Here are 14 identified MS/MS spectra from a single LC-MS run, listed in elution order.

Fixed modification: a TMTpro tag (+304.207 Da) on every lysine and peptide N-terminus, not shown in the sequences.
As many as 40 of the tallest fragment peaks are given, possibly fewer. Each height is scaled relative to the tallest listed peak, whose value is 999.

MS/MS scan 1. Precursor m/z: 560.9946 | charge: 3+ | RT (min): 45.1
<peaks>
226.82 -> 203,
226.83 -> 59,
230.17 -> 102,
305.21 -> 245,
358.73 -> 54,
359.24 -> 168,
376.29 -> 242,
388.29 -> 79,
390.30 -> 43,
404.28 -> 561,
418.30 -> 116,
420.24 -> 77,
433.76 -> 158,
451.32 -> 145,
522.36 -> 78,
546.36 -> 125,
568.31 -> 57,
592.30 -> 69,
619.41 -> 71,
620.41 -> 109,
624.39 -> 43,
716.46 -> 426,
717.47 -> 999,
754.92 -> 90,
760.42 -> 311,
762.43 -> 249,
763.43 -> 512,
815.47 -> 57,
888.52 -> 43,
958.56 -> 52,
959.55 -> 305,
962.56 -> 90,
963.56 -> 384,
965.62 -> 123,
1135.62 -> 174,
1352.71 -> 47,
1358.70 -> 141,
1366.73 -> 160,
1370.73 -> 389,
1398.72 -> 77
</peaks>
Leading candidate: IQPGDKMAGR (good, 90%)
Mods: only the fixed ones
Intensity explained: 13%
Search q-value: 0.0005
Fragment ions: 433.76 -> y5++, 1135.62 -> y8, 568.31 -> y8++, 418.30 -> b1, 546.36 -> b2, 624.39 -> b6++, 390.30 -> a1, 305.21 -> tag ion

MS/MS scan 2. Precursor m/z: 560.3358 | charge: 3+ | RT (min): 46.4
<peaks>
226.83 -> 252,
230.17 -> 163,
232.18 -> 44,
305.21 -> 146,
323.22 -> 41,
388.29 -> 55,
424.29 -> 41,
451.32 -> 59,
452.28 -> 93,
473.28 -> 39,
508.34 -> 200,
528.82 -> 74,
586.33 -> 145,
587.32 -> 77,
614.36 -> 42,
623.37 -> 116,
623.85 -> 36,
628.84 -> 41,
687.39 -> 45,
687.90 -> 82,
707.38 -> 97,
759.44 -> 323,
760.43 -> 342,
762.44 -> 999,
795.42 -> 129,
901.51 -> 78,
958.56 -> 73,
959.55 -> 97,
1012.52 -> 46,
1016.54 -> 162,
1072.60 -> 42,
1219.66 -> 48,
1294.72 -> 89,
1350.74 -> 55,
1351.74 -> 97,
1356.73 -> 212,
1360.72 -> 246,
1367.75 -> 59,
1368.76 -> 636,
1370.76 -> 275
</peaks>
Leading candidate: FKGDDGK (firm, 99%)
Mods: only the fixed ones
Intensity explained: 18%
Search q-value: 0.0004
Fragment ions: 451.32 -> y1, 508.34 -> y2, 623.37 -> y3, 795.42 -> y5, 614.36 -> y6++, 452.28 -> b1, 528.82 -> b4++, 586.33 -> b5++, 424.29 -> a1, 305.21 -> tag ion

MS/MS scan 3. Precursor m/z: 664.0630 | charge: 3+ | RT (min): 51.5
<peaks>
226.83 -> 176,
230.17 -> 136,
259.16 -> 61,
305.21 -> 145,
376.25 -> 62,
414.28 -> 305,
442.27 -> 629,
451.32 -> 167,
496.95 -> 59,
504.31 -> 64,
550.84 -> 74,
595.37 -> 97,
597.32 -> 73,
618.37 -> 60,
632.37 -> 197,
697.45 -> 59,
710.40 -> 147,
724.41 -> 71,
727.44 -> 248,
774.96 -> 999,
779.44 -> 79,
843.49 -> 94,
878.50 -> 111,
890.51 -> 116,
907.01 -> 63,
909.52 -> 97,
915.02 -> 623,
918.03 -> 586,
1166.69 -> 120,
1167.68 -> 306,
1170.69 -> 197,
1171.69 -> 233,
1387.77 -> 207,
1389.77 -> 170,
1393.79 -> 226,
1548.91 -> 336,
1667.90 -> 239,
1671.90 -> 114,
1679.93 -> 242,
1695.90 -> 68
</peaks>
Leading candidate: HPEKYPQLTIR (good, 90%)
Mods: only the fixed ones
Intensity explained: 39%
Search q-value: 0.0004
Fragment ions: 727.44 -> y6, 890.51 -> y7, 1548.91 -> y10, 774.96 -> y10++, 442.27 -> b1, 550.84 -> b4++, 632.37 -> b5++, 843.49 -> b9-NH3++, 414.28 -> a1, 305.21 -> tag ion

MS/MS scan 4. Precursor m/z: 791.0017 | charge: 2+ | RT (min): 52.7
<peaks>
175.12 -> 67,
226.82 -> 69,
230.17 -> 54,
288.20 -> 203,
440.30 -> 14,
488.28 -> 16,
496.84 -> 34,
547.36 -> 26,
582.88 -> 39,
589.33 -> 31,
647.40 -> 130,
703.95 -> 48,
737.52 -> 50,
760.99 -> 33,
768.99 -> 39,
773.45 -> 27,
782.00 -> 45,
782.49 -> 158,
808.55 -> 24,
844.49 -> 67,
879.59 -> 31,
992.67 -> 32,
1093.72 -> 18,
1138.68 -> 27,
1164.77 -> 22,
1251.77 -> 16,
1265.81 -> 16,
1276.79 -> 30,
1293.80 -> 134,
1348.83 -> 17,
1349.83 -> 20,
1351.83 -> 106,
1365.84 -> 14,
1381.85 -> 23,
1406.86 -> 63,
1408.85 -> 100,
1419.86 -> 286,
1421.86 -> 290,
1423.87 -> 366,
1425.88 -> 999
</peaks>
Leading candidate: KAAITAEIR (firm, 99%)
Mods: only the fixed ones
Intensity explained: 32%
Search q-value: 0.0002
Fragment ions: 175.12 -> y1, 288.20 -> y2, 488.28 -> y4, 589.33 -> y5, 773.45 -> y7, 844.49 -> y8, 737.52 -> b1, 808.55 -> b2, 879.59 -> b3, 992.67 -> b4, 496.84 -> b4++, 1093.72 -> b5, 547.36 -> b5++, 1164.77 -> b6, 582.88 -> b6++, 1293.80 -> b7, 647.40 -> b7++, 703.95 -> b8++, 1265.81 -> a7, 782.00 -> precursor-H2O++, 782.49 -> precursor-NH3++

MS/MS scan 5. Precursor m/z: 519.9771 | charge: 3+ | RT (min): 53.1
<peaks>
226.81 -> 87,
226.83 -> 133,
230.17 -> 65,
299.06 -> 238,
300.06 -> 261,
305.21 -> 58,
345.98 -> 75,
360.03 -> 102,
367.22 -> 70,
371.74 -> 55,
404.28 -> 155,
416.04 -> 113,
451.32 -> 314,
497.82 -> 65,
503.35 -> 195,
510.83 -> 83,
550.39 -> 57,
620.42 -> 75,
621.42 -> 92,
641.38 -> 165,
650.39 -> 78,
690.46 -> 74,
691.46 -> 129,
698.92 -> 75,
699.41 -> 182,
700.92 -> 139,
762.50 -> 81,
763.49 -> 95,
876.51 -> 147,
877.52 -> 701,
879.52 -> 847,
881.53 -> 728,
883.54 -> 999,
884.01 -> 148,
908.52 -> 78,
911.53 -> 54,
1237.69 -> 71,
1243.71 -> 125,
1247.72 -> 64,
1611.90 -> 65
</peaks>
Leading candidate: VVM(+15.99)TADAVK (good, 90%)
Mods: oxidation on M3
Intensity explained: 13%
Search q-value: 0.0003
Fragment ions: 451.32 -> y1, 550.39 -> y2, 621.42 -> y3, 404.28 -> b1, 503.35 -> b2, 650.39 -> b3, 305.21 -> tag ion

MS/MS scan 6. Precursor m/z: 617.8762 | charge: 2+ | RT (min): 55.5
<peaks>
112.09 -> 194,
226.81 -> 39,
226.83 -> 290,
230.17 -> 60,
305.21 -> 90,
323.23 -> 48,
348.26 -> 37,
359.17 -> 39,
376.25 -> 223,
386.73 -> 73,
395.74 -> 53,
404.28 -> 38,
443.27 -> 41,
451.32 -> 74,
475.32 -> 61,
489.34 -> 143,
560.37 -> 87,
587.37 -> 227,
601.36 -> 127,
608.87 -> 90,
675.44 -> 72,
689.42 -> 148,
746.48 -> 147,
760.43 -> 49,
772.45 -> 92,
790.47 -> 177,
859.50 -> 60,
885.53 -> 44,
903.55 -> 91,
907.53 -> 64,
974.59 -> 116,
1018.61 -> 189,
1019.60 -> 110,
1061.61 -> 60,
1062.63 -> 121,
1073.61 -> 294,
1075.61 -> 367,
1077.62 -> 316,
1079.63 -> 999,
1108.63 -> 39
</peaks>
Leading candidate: AVSLAINSR (good, 90%)
Mods: only the fixed ones
Intensity explained: 19%
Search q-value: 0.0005
Fragment ions: 760.43 -> y7, 859.50 -> y8, 376.25 -> b1, 475.32 -> b2, 675.44 -> b4, 746.48 -> b5, 359.17 -> y3-NH3, 348.26 -> a1, 608.87 -> precursor-H2O++, 112.09 -> imm(R-NH3), 305.21 -> tag ion

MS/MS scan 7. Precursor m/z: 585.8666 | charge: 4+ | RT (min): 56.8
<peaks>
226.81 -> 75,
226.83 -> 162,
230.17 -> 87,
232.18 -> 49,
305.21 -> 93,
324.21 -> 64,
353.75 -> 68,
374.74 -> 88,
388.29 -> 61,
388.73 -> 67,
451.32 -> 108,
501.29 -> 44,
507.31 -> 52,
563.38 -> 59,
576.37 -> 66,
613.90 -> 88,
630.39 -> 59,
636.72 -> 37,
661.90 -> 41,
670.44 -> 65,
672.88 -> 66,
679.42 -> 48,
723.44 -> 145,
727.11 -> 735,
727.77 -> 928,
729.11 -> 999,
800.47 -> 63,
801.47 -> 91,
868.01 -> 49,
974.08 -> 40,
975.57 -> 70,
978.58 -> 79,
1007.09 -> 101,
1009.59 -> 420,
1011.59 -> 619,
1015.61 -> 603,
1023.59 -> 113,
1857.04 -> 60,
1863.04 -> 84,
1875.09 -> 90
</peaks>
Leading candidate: SVREPQLTELKK (good, 90%)
Mods: only the fixed ones
Intensity explained: 10%
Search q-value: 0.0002
Fragment ions: 451.32 -> y1, 563.38 -> y4++, 613.90 -> y5++, 670.44 -> y6++, 324.21 -> b3++, 388.73 -> b4++, 501.29 -> b6++, 672.88 -> b9++, 630.39 -> b3-NH3, 305.21 -> tag ion

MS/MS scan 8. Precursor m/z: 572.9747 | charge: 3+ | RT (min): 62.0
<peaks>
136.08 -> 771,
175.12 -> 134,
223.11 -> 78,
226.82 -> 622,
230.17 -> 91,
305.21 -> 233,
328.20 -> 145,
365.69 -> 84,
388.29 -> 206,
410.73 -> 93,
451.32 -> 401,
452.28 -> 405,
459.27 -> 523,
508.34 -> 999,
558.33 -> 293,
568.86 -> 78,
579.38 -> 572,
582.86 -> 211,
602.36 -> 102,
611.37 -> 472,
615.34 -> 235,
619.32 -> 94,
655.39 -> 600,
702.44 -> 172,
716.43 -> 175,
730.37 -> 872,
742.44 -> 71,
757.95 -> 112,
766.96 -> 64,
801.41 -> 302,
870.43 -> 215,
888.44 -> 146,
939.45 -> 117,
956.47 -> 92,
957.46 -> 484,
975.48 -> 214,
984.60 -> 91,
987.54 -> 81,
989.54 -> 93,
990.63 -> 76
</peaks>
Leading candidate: FYDASSYAGK (firm, 99%)
Mods: only the fixed ones
Intensity explained: 55%
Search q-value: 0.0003
Fragment ions: 451.32 -> y1, 508.34 -> y2, 579.38 -> y3, 742.44 -> y4, 987.54 -> y7, 452.28 -> b1, 615.34 -> b2, 730.37 -> b3, 801.41 -> b4, 888.44 -> b5, 975.48 -> b6, 870.43 -> b5-H2O, 957.46 -> b6-H2O, 136.08 -> imm(Y), 305.21 -> tag ion

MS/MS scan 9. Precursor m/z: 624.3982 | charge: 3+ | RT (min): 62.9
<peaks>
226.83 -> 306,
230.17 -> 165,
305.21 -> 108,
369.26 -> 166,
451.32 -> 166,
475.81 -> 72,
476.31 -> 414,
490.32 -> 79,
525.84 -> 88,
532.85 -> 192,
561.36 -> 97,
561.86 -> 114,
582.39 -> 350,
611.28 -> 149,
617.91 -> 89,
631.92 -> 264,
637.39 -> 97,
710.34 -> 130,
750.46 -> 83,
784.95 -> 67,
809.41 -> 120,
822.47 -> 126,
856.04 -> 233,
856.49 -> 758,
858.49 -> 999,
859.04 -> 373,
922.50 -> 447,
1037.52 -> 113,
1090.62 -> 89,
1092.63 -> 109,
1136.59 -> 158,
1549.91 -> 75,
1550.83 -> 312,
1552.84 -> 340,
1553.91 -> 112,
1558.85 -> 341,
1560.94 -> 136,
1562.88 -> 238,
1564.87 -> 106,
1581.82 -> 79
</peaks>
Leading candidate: KIEAALADK (good, 90%)
Mods: only the fixed ones
Intensity explained: 13%
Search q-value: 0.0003
Fragment ions: 451.32 -> y1, 637.39 -> y3, 750.46 -> y4, 369.26 -> b1++, 490.32 -> b3++, 525.84 -> b4++, 561.36 -> b5++, 617.91 -> b6++, 305.21 -> tag ion, 561.86 -> b5++ isotope

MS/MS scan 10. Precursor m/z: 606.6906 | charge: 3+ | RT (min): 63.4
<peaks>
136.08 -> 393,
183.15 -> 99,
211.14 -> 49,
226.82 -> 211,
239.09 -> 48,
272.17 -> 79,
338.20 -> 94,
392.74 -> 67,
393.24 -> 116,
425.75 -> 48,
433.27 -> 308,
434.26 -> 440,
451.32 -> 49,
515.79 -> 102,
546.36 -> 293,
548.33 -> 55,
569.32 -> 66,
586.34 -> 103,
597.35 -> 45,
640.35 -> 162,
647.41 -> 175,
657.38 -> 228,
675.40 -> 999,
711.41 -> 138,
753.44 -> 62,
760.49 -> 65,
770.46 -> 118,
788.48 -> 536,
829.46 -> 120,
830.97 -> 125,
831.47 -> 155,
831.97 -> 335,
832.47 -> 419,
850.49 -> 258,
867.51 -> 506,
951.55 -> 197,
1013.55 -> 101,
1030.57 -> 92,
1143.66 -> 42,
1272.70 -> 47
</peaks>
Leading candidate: QIEIYPIAGTRPR (firm, 99%)
Mods: only the fixed ones
Intensity explained: 74%
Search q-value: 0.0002
Fragment ions: 272.17 -> y2, 586.34 -> y5, 657.38 -> y6, 770.46 -> y7, 867.51 -> y8, 434.26 -> y8++, 1030.57 -> y9, 515.79 -> y9++, 1143.66 -> y10, 1272.70 -> y11, 433.27 -> b1, 546.36 -> b2, 675.40 -> b3, 788.48 -> b4, 951.55 -> b5, 569.32 -> y5-NH3, 640.35 -> y6-NH3, 753.44 -> y7-NH3, 850.49 -> y8-NH3, 425.75 -> y8-NH3++, 1013.55 -> y9-NH3, 647.41 -> a3, 760.49 -> a4, 183.15 -> int PI-CO, 211.14 -> int PI, 136.08 -> imm(Y)

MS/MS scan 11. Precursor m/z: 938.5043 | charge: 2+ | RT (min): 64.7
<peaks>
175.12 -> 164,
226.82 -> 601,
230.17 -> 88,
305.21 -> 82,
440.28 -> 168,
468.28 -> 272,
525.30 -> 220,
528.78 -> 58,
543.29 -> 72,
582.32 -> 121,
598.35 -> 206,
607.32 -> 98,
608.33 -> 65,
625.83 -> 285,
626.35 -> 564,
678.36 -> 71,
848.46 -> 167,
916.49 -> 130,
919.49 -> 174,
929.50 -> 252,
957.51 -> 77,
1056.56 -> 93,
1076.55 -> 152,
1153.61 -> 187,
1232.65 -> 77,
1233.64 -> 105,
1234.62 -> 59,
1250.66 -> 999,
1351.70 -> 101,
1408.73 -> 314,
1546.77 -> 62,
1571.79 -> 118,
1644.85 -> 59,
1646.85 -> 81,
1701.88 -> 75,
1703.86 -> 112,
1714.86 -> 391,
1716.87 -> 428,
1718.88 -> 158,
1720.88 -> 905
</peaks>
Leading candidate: YGTPPHAGLAFGLDR (firm, 99%)
Mods: only the fixed ones
Intensity explained: 59%
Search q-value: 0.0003
Fragment ions: 175.12 -> y1, 607.32 -> y5, 678.36 -> y6, 848.46 -> y8, 919.49 -> y9, 1056.56 -> y10, 528.78 -> y10++, 1153.61 -> y11, 1250.66 -> y12, 625.83 -> y12++, 1351.70 -> y13, 1408.73 -> y14, 468.28 -> b1, 525.30 -> b2, 626.35 -> b3, 957.51 -> b6, 543.29 -> b8++, 1701.88 -> b14, 1232.65 -> y12-H2O, 1233.64 -> y12-NH3, 608.33 -> b3-H2O, 440.28 -> a1, 598.35 -> a3, 929.50 -> precursor-H2O++, 305.21 -> tag ion

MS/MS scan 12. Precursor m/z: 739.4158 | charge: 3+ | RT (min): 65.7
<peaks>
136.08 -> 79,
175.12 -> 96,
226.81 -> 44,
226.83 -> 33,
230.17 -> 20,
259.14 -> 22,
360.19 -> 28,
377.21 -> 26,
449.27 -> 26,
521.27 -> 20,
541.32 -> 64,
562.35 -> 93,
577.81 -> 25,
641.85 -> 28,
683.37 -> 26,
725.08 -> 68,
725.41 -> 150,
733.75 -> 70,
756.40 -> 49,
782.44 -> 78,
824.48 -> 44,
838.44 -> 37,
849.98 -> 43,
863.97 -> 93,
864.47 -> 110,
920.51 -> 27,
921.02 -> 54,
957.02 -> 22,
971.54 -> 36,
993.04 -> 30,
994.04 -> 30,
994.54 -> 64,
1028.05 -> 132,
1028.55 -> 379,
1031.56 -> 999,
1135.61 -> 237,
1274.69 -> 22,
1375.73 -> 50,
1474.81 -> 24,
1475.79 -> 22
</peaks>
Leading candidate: GSLYVTRPSLQGYITTR (firm, 99%)
Mods: only the fixed ones
Intensity explained: 37%
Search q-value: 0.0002
Fragment ions: 175.12 -> y1, 377.21 -> y3, 838.44 -> y7, 1135.61 -> y10, 449.27 -> b2, 562.35 -> b3, 725.41 -> b4, 824.48 -> b5, 541.32 -> b7++, 782.44 -> b12++, 863.97 -> b13++, 920.51 -> b14++, 259.14 -> y2-NH3, 360.19 -> y3-NH3, 1274.69 -> y11-NH3, 1375.73 -> y12-NH3, 1474.81 -> y13-NH3, 136.08 -> imm(Y), 864.47 -> b13++ isotope

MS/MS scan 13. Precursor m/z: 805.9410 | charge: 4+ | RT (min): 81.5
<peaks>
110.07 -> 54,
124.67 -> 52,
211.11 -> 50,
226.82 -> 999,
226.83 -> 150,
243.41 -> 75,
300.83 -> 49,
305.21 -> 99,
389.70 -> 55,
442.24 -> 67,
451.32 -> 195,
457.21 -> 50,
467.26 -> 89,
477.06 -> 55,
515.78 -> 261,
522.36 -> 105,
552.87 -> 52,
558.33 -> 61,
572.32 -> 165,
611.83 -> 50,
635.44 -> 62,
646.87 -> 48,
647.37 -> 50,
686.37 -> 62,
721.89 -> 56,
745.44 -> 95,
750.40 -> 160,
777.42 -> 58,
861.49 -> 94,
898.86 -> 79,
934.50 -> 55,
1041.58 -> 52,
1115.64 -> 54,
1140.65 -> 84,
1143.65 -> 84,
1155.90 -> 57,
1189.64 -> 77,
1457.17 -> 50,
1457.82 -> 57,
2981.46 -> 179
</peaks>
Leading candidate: RGASAGEPIPMAGIPYHAVENYLAK (good, 90%)
Mods: only the fixed ones
Intensity explained: 38%
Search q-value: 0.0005
Fragment ions: 451.32 -> y1, 522.36 -> y2, 635.44 -> y3, 1041.58 -> y6, 1140.65 -> y7, 861.49 -> y12++, 467.26 -> b7++, 515.78 -> b8++, 1143.65 -> b9, 572.32 -> b9++, 686.37 -> b11++, 721.89 -> b12++, 750.40 -> b13++, 110.07 -> imm(H), 305.21 -> tag ion

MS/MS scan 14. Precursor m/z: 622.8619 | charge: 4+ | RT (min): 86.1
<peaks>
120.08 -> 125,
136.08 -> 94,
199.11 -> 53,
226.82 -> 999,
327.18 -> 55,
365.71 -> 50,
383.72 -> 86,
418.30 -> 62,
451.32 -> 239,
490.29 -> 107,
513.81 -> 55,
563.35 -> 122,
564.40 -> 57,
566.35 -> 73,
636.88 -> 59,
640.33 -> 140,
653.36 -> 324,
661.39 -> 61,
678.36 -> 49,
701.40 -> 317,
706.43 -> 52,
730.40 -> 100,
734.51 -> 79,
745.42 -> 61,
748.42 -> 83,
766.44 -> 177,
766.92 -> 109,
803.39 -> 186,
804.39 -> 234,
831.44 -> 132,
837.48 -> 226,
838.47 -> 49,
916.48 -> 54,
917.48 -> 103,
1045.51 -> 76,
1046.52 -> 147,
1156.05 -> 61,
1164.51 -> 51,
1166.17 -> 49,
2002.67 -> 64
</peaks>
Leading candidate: LGDASLSEGLEQHLLGLK (good, 90%)
Mods: only the fixed ones
Intensity explained: 14%
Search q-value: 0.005
Fragment ions: 451.32 -> y1, 564.40 -> y2, 734.51 -> y4, 706.43 -> y10++, 418.30 -> b1, 661.39 -> b4, 748.42 -> b5, 730.40 -> b5-H2O

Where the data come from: Cleaved with trypsin. Instrument used: Orbitrap Fusion Lumos.